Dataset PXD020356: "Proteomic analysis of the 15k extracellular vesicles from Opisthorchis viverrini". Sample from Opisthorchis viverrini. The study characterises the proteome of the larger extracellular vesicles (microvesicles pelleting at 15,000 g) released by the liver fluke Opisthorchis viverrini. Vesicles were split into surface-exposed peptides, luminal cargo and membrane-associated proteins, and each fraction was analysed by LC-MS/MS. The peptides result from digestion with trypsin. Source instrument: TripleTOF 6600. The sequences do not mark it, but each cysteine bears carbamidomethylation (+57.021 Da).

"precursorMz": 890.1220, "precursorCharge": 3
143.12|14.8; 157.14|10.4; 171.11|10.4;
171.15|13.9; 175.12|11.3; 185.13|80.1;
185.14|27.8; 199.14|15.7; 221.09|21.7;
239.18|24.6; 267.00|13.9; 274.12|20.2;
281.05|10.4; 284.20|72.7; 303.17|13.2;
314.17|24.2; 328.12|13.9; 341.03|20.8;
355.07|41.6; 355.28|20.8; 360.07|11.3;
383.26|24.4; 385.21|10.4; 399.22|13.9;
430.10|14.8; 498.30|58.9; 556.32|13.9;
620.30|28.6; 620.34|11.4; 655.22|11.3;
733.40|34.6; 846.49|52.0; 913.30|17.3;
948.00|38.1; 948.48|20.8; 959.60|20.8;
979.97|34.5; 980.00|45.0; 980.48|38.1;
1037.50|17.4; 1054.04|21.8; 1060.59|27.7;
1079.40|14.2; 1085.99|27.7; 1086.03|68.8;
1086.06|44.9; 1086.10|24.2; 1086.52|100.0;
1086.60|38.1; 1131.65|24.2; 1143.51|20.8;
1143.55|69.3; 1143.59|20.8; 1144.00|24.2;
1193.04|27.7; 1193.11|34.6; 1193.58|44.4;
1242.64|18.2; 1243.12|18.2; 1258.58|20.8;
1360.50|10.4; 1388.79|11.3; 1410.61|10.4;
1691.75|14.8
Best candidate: IAVVDPDPDDDEQKATIIIGLM[+15.9949]QR (prob. 0.90)
Modifications: oxidation on M22 | Molecular formula: C114H190N30O41S | Error: +0.6 ppm
Annotation: 175.12 (y1); 303.17 (y2); 733.40 (y6); 846.49 (y7); 1131.65 (y10); 980.00 (y17 2+); 1086.03 (y19 2+); 1143.55 (y20 2+); 1193.11 (y21 2+); 1242.64 (y22 2+); 185.13 (b2); 284.20 (b3); 383.26 (b4); 498.30 (b5); 1037.50 (b10); 556.32 (y5-CH4SO); 1054.04 (y19-CH4SO 2+); 1691.75 (b16-H2O); 157.14 (a2); 655.22 (int PDPDDD); 1086.52 (y19 2+ isotope)